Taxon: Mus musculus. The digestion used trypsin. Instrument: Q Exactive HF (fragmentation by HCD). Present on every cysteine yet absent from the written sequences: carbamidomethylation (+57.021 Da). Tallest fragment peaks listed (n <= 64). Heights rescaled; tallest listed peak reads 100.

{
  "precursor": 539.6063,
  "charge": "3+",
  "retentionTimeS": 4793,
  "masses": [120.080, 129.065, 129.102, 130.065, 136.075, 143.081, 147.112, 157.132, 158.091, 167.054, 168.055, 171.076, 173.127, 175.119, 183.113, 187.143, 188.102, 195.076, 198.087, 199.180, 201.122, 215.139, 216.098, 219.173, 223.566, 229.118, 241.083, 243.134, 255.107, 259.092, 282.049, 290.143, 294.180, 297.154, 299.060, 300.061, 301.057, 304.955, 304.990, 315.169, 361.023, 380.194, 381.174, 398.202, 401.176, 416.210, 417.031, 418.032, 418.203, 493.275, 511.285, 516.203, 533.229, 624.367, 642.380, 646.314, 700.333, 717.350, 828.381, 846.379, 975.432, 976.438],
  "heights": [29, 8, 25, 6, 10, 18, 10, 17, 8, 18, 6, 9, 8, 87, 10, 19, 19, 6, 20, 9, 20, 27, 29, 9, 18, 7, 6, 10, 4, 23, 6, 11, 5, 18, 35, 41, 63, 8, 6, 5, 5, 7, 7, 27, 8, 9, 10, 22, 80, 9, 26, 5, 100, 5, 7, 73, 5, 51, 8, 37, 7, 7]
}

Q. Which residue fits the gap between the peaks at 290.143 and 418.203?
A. Gap of 128.060 observed, consistent with residue mass 128.059 for glutamine (Q).

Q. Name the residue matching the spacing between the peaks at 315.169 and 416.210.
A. A residue mass of 101.048, that of threonine (T), matches the observed gap of 101.041.

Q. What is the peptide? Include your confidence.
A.
1. NTVTLLEEALDQDR [0.99]

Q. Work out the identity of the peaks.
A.
m/z 158.091: y1-17
m/z 173.127: internal TV-28
m/z 175.119: y1
m/z 183.113: internal TV-18
m/z 187.143: internal TL-28
m/z 188.102: a2
m/z 198.087: b2-18
m/z 201.122: internal TV
m/z 215.139: internal TL
m/z 216.098: b2
m/z 229.118: internal LD
m/z 241.083: internal EE-18
m/z 243.134: internal LE
m/z 259.092: internal EE
m/z 290.143: y2
m/z 297.154: b3-18
m/z 315.169: b3
m/z 398.202: b4-18
m/z 401.176: y3-17
m/z 416.210: b4
m/z 418.203: y3
m/z 511.285: b5-18
m/z 516.203: y4-17
m/z 533.229: y4
m/z 624.367: b6-18
m/z 642.380: b6
m/z 646.314: y5
m/z 700.333: y6-17
m/z 717.350: y6
m/z 828.381: y7-18
m/z 846.379: y7
m/z 975.432: y8
m/z 976.438: y8 13C

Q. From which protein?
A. Arf-GAP with SH3 domain, ANK repeat and PH domain-containing protein 1 (Asap1, Q9QWY8), residues 55 to 68.